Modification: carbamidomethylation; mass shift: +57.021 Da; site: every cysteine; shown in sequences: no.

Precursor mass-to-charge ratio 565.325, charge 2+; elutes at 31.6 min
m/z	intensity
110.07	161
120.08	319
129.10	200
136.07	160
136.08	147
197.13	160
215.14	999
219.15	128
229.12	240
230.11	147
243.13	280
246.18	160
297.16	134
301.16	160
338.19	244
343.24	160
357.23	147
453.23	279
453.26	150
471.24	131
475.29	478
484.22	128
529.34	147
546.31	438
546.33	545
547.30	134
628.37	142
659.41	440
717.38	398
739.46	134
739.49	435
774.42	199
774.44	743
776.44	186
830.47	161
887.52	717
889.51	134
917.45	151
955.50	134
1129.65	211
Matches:
  EILDIATQVK, 99%
PTMs: none
Calculated monoisotopic mass: 1128.6390 Da
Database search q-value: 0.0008
Observed mass: 1128.635 Da
Fragment ions:
| m/z | ion |
|---|---|
| 246.18 | y2 +VK |
| 475.29 | y4 +TQ |
| 546.33 | y5 +A |
| 659.41 | y6 +I |
| 774.44 | y7 +D |
| 887.52 | y8 +L |
| 243.13 | b2 +EI |
| 471.24 | b4 +LD |
| 453.23 | b4-H2O |
| 215.14 | a2 |
| 1129.65 | precursor |
| 229.12 | int. LD |

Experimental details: Sampled organism(s): Schistosoma haematobium. The sample: strain: Egyptian strain. Proteins were subjected to digestion with trypsin. What were the spectra measured on? TripleTOF 5600.